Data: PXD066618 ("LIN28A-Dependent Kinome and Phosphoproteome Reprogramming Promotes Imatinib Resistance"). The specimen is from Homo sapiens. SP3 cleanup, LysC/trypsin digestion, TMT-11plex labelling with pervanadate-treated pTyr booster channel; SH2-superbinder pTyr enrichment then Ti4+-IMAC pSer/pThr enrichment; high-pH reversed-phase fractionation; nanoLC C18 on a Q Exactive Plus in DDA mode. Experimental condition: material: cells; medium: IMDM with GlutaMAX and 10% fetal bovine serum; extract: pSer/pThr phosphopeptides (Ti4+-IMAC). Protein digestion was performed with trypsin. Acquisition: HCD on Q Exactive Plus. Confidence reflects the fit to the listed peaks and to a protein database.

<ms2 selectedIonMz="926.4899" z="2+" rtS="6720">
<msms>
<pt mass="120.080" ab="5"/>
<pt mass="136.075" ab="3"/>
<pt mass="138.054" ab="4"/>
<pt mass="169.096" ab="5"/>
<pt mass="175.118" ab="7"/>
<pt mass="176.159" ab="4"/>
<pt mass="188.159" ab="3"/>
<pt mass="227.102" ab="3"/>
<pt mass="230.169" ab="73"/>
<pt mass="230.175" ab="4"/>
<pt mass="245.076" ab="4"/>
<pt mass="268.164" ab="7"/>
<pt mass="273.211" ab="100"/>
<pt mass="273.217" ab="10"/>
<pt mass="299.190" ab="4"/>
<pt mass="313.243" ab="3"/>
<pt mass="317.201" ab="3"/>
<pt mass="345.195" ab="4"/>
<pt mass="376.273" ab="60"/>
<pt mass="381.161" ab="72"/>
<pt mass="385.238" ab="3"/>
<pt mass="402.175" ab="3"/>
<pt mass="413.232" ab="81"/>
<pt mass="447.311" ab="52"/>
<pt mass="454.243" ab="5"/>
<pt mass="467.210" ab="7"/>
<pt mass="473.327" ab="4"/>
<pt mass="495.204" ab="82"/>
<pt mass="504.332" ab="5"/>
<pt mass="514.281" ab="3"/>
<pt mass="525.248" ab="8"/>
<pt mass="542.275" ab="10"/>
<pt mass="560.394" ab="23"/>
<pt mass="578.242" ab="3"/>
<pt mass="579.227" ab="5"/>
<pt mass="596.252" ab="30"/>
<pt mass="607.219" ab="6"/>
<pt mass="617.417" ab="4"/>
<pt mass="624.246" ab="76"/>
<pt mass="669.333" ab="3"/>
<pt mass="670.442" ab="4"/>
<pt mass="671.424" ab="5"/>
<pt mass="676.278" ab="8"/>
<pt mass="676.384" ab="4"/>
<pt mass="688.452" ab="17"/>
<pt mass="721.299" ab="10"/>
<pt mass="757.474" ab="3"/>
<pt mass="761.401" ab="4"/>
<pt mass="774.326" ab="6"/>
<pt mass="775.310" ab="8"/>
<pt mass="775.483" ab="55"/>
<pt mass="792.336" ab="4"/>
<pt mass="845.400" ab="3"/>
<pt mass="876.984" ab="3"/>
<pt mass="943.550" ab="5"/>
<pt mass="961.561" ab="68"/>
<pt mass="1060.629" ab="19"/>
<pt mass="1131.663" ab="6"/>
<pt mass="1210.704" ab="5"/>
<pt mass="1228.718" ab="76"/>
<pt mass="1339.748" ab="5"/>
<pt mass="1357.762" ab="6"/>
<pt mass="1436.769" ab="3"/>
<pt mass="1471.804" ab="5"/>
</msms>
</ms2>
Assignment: (+229.16)-C(+47.98)NEPAVWSQLAK(+229.16)
Confidence: fairly high, 90%
Also possible: none
Theoretical neutral mass: 1850.9602 Da
Share of listed intensity explained: 72%
Cleavages seen: 11 of 11
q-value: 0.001
Observed mass: 1850.965 Da
Order not shown by the fragments: none
Annotated peaks: 376.273 = y(1); 447.311 = y(2); 560.394 = y(3); 688.452 = y(4); 775.483 = y(5); 961.561 = y(6); 1060.629 = y(7); 1131.663 = y(8); 1228.718 = y(9); 1357.762 = y(10); 1471.804 = y(11); 381.161 = b(1); 495.204 = b(2); 624.246 = b(3); 721.299 = b(4); 792.336 = b(5); 670.442 = y(4)-H2O; 671.424 = y(4)-NH3; 757.474 = y(5)-H2O; 943.550 = y(6)-H2O; 1210.704 = y(9)-H2O; 1339.748 = y(10)-H2O; 607.219 = b(3)-NH3; 774.326 = b(5)-H2O; 775.310 = b(5)-NH3; 467.210 = a(2); 596.252 = a(3); 169.096 = PA internal; 227.102 = EP internal; 268.164 = PAV internal; 402.175 = WSQ internal; 454.243 = PAVW internal; 669.333 = PAVWSQ internal; 230.169 = intact tag